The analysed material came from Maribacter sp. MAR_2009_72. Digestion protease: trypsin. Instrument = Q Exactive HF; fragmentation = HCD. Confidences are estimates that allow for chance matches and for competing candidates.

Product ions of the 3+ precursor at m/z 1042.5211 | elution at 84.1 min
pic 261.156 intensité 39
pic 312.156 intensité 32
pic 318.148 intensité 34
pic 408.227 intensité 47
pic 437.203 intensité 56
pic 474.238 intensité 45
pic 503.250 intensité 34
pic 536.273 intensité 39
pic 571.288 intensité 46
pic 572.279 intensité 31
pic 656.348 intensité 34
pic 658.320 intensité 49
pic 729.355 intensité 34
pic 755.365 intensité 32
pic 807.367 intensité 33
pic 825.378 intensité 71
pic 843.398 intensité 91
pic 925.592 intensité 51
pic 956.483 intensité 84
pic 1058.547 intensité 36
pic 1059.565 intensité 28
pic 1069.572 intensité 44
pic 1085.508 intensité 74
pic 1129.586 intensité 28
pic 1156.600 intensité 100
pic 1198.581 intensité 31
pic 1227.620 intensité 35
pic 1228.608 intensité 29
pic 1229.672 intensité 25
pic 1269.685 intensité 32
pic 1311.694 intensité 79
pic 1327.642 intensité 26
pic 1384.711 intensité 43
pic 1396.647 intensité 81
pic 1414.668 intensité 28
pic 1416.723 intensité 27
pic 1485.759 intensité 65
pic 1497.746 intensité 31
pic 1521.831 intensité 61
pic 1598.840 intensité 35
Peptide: M[Oxidation]GIGVSYTPYLESIITDISLLNASYFNK, 0.80; M[Oxidation]GIGVSYTPYLESIITDISLLNASFYNK, 0.05
Neutral mass: 3124.541 Da
Ions assigned under the best match:
pic 261.156 intensité 39 y2
pic 312.156 intensité 32 n/a
pic 318.148 intensité 34 b3
pic 408.227 intensité 47 y3
pic 437.203 intensité 56 n/a
pic 474.238 intensité 45 b5
pic 503.250 intensité 34 int PYLE
pic 536.273 intensité 39 n/a
pic 571.288 intensité 46 y4
pic 572.279 intensité 31 n/a
pic 656.348 intensité 34 n/a
pic 658.320 intensité 49 y5
pic 729.355 intensité 34 y6
pic 755.365 intensité 32 n/a
pic 807.367 intensité 33 b8-18
pic 825.378 intensité 71 b8
pic 843.398 intensité 91 y7
pic 925.592 intensité 51 n/a
pic 956.483 intensité 84 y8
pic 1058.547 intensité 36 n/a
pic 1059.565 intensité 28 n/a
pic 1069.572 intensité 44 y9
pic 1085.508 intensité 74 n/a
pic 1129.586 intensité 28 n/a
pic 1156.600 intensité 100 y10
pic 1198.581 intensité 31 b11
pic 1227.620 intensité 35 n/a
pic 1228.608 intensité 29 n/a
pic 1229.672 intensité 25 n/a
pic 1269.685 intensité 32 y11
pic 1311.694 intensité 79 n/a
pic 1327.642 intensité 26 n/a
pic 1384.711 intensité 43 y12
pic 1396.647 intensité 81 b13-18
pic 1414.668 intensité 28 b13
pic 1416.723 intensité 27 n/a
pic 1485.759 intensité 65 y13
pic 1497.746 intensité 31 n/a
pic 1521.831 intensité 61 n/a
pic 1598.840 intensité 35 y14